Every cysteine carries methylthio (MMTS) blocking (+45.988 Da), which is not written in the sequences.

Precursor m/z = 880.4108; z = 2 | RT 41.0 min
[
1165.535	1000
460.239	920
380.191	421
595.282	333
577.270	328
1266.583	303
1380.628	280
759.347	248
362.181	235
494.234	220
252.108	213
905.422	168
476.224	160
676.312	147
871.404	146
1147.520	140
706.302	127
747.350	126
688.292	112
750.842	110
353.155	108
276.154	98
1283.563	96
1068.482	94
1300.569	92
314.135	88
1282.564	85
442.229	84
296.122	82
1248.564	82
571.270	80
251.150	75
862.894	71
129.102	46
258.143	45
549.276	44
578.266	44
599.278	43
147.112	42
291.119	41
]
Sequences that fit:
#1 ELHNTPYGTASEPSEK	near certain
Modifications: none; Monoisotopic mass: 1758.8061 Da; Backbone bonds with an ion: 11 of 15; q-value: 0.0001; Taxon: Homo sapiens; Measured neutral mass: 1758.807 Da; Order taken from the database: E1-L2, G8-T9, S11-E12, P13-S14
Explained peaks: y1-H2O at 129.102, y1 at 147.112, int(LH) at 251.150, int(HN) at 252.108, y2-H2O at 258.143, y2 at 276.154, int(SEP-H2O) at 296.122, int(SEP) at 314.135, int(HNT) at 353.155, b3-H2O at 362.181, b3 at 380.191, y4-H2O at 442.229, y4 at 460.239, b4-H2O at 476.224, b4 at 494.234, y5-H2O at 571.270, b5-H2O at 577.270, b5 at 595.282, y6 at 676.312, y7 at 747.350, y14 2+ at 759.347, p-H2O 2+ at 871.404, y9 at 905.422, y10 at 1068.482, y11-H2O at 1147.520, y11 at 1165.535, y12-H2O at 1248.564, y12 at 1266.583, b12-H2O at 1282.564, b12-H2O M+1 at 1283.563, b12 at 1300.569, y13 at 1380.628

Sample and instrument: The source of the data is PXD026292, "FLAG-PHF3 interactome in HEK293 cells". The biological source of the sample is Homo sapiens. Experimental condition: strain: HEK293T; material: cells (anti-FLAG immunoprecipitate); time: 48 h after transfection; extract: glycine eluate, trypsin digest. The peptides come from proteins digested with trypsin. Acquisition details: instrument Q Exactive, fragmentation HCD.